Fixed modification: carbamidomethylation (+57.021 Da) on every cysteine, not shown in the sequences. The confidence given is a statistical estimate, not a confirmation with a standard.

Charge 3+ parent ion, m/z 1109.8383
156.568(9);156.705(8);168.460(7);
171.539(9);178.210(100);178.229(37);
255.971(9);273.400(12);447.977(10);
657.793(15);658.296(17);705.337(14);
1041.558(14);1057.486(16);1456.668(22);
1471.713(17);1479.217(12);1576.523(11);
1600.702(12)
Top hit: LREEEVDADAADAAAAEEEDGEFLGMK[GG]GFK
P(correct): 0.55
Assignments:
y8	1041.558
y12	1471.713
y13	1600.702
b9	1057.486
b12²⁺	657.793
b14	1456.668
b12²⁺ 13C	658.296

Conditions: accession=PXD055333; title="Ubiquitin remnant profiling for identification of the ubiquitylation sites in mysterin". Sample species: Homo sapiens. Conditions of this sample: strain: HEK293T; material: cells; extract: K-ε-GG ubiquitin remnant peptide enrichment. The protease used was trypsin. Measured on Orbitrap Fusion Lumos (HCD).